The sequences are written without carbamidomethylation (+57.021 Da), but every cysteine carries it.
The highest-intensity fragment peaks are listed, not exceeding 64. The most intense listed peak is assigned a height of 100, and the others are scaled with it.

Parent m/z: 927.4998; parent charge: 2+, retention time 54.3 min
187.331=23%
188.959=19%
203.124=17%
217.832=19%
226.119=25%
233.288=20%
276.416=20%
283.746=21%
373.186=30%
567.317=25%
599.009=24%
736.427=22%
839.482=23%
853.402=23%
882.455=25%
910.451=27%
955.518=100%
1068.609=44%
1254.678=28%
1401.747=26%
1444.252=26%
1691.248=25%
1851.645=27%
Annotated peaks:
955.518 y9
1068.609 y10 +L
1254.678 y11 +W
1401.747 y12 +F
882.455 b8-NH3
373.186 int. PQF
Proposed sequence: GAVPQFWLPEILGSSPR - 90%
Modified residues: none; Elemental formula: C87H132N22O23; Explained intensity: 40%; Cleavages seen: 4 of 16; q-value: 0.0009; From protein: UDENN domain-containing protein (CTHT_0004700, G0RXY2); Protein's organism: Chaetomium thermophilum; Precursor neutral mass: 1852.985 Da; Stretches of unproven order: G1-Q5, P9-R17

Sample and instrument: Species: Thermochaetoides thermophila. Experimental condition: material: purified mitochondrial complex I. Digestion: trypsin. Mass spectrometer: Orbitrap Fusion Lumos. Fragmentation method: HCD.